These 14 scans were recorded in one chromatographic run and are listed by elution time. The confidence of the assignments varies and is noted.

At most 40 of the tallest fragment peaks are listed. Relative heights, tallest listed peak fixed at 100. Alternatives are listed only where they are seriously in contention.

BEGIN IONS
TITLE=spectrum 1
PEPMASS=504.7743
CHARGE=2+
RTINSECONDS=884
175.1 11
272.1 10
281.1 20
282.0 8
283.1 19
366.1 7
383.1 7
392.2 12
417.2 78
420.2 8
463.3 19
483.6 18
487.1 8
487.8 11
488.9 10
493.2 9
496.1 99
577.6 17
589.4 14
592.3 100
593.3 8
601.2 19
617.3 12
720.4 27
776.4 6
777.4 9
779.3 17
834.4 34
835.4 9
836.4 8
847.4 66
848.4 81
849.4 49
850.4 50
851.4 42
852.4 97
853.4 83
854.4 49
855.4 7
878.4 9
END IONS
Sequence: [TMTpro]-SAGDAQR
Probability correct: 0.25
Alternatives: [TMTpro]-SADAGQR (confidence 0.15)
Interpreted peaks (best match):
y1 +R	175.1
y6	617.3
b1 +[TMTpro]-S	392.2
b2 +A	463.3
b6	834.4
precursor-H2O^2+	496.1
b6 isotope	835.4

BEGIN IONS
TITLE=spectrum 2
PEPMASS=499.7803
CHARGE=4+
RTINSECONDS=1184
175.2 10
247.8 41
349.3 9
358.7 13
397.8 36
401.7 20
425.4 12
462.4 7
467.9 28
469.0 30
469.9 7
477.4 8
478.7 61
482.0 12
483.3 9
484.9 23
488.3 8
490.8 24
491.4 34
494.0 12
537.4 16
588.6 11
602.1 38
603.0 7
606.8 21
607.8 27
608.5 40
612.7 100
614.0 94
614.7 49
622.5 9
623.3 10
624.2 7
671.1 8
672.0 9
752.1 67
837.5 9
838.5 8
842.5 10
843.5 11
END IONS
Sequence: [TMTpro]-QAK[TMTpro]HEANDYRR
Probability correct: 0.80
Interpreted peaks:
y1 +R	175.2
y3^2+ +YR	247.8
y6^2+ +AND	397.8
y7^2+ +E	462.4
b3^2+ +[TMTpro]-QAK[TMTpro]	469.0
b4^2+ +H	537.4
b5^2+ +E	602.1
b6^3+ +A	425.4
b8^2+ +ND	752.1

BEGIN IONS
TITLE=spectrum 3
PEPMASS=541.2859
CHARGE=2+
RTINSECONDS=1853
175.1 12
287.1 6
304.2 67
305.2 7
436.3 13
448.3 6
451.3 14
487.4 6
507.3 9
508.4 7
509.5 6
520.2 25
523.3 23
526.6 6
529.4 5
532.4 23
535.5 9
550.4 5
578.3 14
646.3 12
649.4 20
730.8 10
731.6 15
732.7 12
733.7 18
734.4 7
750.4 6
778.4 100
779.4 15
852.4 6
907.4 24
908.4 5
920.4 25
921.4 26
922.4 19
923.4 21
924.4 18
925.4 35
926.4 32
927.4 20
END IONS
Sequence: [TMTpro]-MAAAEER
Probability correct: 0.85
Modifications: a TMTpro tag on the N-terminus
Formula: C38[13C]7H77N11[15N]2O15S
Matched intensity: 47%
Stretches of unproven order: none
Interpreted peaks:
y1 +R	175.1
y2 +E	304.2
y6	646.3
b1 +[TMTpro]-M	436.3
b2 +A	507.3
b3 +A	578.3
b4 +A	649.4
b5 +E	778.4
b6 +E	907.4
y2-NH3	287.1
a3	550.4
a5	750.4
precursor-H2O^2+	532.4
b5 isotope	779.4
b6 isotope	908.4

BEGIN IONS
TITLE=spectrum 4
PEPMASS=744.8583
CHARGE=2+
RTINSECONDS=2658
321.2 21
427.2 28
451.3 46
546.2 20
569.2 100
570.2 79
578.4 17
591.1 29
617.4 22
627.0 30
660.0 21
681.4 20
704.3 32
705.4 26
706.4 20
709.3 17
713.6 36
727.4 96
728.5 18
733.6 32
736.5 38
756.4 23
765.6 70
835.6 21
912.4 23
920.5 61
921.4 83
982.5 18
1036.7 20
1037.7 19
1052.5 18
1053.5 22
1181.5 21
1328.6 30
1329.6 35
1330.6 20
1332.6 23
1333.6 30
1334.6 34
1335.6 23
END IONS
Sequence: [TMTpro]-SGEGAVDAC[Carbamidomethyl]YR
Probability correct: 0.35
Interpreted peaks:
y4	569.2
b3 +[TMTpro]-SGE	578.4
b7	920.5
y2-NH3	321.2
b4-H2O	617.4

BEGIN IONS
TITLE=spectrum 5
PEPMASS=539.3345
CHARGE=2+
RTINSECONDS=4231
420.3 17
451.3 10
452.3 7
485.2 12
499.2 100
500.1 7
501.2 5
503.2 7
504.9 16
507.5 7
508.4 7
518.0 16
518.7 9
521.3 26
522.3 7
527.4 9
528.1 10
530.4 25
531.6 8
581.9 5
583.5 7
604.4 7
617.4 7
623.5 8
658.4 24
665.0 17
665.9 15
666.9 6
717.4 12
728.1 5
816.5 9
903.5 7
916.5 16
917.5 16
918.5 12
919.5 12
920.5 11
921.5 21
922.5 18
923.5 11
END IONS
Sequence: [TMTpro]-DLALVSR
Probability correct: 0.80
Interpreted peaks:
y6	658.4
b1 +[TMTpro]-D	420.3
b3 +LA	604.4
b4 +L	717.4
b5 +V	816.5
b6 +S	903.5
y5-H2O	527.4
precursor-H2O^2+	530.4

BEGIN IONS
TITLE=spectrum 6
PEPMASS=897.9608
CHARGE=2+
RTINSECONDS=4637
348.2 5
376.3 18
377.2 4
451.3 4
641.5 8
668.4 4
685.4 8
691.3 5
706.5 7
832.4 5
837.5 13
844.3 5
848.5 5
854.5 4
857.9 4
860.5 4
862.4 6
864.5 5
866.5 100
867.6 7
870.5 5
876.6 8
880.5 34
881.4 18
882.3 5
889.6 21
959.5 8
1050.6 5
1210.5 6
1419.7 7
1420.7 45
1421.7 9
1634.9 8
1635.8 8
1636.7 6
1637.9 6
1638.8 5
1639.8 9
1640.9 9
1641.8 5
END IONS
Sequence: [TMTpro]-APLC[Carbamidomethyl]TEQFGSGAPR
Probability correct: 0.45
Interpreted peaks:
y7	691.3
y13	1419.7
b1 +[TMTpro]-A	376.3
b6-NH3	959.5
a1	348.2
b1 isotope	377.2

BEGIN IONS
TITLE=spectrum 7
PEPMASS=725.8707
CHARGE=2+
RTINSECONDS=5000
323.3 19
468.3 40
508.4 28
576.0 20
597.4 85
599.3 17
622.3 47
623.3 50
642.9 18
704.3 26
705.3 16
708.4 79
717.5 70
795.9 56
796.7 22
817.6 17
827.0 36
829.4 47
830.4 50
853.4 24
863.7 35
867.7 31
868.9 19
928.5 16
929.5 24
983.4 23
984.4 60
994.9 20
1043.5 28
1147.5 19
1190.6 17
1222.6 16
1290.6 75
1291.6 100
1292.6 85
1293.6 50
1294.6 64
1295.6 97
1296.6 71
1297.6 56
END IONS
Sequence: [TMTpro]-YMTEVNFSR
Probability correct: 0.65
Interpreted peaks:
y5	622.3
y8 +MTE	983.4
b1 +[TMTpro]-Y	468.3
b2 +M	599.3
b4 +TE	829.4
b5 +V	928.5

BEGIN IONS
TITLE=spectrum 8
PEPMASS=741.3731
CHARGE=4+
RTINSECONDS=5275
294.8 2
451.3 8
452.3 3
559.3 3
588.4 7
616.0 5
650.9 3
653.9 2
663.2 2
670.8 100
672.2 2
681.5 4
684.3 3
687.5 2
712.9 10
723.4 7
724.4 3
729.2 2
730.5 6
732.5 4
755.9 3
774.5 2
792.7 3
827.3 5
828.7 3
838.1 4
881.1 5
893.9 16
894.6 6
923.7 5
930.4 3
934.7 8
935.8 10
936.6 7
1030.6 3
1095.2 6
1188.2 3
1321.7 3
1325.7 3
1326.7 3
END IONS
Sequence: no confident match

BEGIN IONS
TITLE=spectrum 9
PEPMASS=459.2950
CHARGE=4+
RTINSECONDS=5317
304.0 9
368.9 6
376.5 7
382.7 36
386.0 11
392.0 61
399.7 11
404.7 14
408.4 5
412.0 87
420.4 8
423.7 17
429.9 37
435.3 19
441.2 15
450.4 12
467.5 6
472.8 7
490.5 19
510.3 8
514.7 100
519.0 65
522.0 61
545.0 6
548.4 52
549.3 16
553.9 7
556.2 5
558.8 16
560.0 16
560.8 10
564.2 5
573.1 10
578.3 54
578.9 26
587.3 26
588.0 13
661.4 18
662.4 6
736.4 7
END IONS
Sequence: [TMTpro]-AIK[TMTpro]DHLLFLR
Probability correct: 0.80
Interpreted peaks:
y3 +FLR	435.3
y4 +L	548.4
y5 +L	661.4
y6^2+ +H	399.7
b4^2+	519.0
b5^2+ +H	587.3
b5^3+	392.0
b6^3+ +L	429.9
y4 isotope	549.3
y5 isotope	662.4

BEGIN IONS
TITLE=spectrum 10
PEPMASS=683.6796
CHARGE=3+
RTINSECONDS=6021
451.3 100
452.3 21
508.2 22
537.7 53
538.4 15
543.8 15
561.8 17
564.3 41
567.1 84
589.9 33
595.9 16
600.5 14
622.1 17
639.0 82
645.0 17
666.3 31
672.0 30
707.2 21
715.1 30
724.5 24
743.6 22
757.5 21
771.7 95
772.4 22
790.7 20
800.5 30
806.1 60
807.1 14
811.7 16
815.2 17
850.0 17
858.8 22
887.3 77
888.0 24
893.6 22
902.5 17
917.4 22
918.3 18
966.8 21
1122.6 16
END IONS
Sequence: [Acetyl]-SM[Oxidation]PDAM[Oxidation]PLPGVGEELK[TMTpro]
Probability correct: 0.50
Interpreted peaks:
y1 +K[TMTpro]	451.3
y2 +L	564.3
y8^2+	567.1
y10^2+ +PL	672.0
y14^2+	887.3
b6	707.2
b8 +PL	917.4
b9^2+ +P	508.2
b14^2+	743.6
y1 isotope	452.3

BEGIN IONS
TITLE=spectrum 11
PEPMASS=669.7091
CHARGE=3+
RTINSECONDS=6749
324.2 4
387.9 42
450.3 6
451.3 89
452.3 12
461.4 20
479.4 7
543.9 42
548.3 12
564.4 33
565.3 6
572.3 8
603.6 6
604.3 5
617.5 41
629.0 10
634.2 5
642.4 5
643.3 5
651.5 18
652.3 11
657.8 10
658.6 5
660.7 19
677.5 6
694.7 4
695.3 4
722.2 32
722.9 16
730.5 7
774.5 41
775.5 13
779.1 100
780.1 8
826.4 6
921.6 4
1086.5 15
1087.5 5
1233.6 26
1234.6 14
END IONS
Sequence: [TMTpro]-TYEQMEFPLLK[TMTpro]
Probability correct: 0.95
Modifications: a TMTpro tag on the N-terminus and a TMTpro tag on K11
Formula: C81[13C]14H149N15[15N]4O25S
Matched intensity: 77%
Stretches of unproven order: T1-Q4
Interpreted peaks:
y1 +K[TMTpro]	451.3
y2 +L	564.4
y3 +L	677.5
y4 +P	774.5
y4^2+	387.9
y5 +F	921.6
y5^2+	461.4
b4	826.4
b5^2+ +M	479.4
b6 +E	1086.5
b6^2+	543.9
b7 +F	1233.6
b7^2+	617.5
b9^2+ +PL	722.2
b10^2+ +L	779.1
y1 isotope	452.3
y2 isotope	565.3
y4 isotope	775.5
b6 isotope	1087.5
b7 isotope	1234.6

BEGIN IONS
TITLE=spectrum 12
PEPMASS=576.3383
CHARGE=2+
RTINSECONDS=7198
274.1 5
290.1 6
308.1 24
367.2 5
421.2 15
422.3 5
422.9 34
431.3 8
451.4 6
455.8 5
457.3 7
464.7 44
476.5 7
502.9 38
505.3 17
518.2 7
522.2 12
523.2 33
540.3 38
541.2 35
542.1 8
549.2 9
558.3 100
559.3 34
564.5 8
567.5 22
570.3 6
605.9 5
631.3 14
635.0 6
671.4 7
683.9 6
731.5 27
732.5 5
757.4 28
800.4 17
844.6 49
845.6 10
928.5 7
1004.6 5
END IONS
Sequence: [TMTpro]-LLTVLC[Carbamidomethyl]E
Probability correct: 0.45
Interpreted peaks:
y2 +C[Carbamidomethyl]E	308.1
y3 +L	421.2
b4	731.5
b5 +L	844.6
b6 +C[Carbamidomethyl]	1004.6
y2-H2O	290.1
precursor-H2O^2+	567.5
y3 isotope	422.3
b4 isotope	732.5
b5 isotope	845.6

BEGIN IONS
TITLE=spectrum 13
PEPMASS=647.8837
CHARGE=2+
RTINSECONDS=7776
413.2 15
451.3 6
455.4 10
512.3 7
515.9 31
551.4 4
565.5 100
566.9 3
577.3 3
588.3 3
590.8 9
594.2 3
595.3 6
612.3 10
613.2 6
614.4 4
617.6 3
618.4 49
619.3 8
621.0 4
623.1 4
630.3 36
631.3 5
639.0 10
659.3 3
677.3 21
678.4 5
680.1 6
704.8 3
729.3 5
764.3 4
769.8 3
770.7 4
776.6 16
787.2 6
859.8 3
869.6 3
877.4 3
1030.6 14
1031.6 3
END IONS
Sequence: not identified

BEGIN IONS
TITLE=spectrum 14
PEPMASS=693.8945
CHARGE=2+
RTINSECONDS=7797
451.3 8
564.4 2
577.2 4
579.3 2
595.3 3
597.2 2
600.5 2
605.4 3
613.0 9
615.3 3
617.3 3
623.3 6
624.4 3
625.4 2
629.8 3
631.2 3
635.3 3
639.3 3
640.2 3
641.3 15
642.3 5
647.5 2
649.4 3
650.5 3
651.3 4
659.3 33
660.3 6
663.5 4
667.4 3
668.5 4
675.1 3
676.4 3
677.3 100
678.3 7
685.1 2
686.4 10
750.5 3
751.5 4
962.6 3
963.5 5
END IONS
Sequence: unidentified

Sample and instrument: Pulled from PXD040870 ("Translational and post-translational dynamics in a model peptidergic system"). Species: Rattus norvegicus. Tissue lysed, trypsin digested, TMTpro 16-plex labelled and pooled; high pH reversed-phase fractionation (20 fractions) or TiO2/FeNTA phosphopeptide enrichment; nano-LC Orbitrap Fusion Lumos, SPS-MS3. The sample: strain: Sprague Dawley; material: supraoptic nucleus (neuronal cell bodies); group: treatments mixed within TMT plex: control and 48 h water deprivation; fraction: 12. Digested with trypsin. Instrument used: Orbitrap Fusion Lumos. Fragmentation used: CID. Fragment m/z values are accurate only to about 0.5.